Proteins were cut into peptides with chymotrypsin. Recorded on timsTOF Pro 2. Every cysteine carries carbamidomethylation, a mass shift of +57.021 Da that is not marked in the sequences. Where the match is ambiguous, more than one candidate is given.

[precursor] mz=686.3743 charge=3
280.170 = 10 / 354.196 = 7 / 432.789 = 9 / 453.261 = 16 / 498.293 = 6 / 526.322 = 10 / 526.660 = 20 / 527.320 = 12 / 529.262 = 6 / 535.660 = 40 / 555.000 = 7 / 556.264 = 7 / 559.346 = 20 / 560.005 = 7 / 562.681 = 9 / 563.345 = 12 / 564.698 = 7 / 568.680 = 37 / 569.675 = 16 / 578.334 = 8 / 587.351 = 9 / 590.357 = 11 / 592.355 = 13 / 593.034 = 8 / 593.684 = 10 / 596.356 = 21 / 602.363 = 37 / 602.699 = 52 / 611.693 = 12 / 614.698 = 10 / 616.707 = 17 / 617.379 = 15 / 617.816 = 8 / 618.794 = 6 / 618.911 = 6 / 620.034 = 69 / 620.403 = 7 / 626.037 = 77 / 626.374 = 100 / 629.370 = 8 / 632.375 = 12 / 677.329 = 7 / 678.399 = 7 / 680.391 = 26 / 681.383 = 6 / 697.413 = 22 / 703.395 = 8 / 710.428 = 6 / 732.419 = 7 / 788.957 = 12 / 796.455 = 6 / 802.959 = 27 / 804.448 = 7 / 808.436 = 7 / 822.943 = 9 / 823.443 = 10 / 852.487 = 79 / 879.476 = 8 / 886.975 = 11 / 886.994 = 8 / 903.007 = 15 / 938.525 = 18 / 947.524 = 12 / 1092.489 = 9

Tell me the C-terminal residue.
Tyrosine [Y].

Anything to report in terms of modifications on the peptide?
No, there is none to report.

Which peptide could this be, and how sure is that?
GNIKNVAKTANKDHLVTAY 99%

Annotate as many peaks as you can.
626.374 = b6, 852.487 = b16++, 802.959 = b15++, 680.391 = parent-H2O+++, 697.413 = b7, 938.525 = b18++, 903.007 = b17++, 823.443 = y15++ 13C, 822.943 = y15++, 886.994 = y16++, 703.395 = y6

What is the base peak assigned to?
m/z 626.374, ion b6, the first 6 residues (GNIKNV), charge 1+.

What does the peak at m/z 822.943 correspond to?
The ion y15++ accounts for m/z 822.943: the last 15 residues (NVAKTANKDHLVTAY), charge 2+.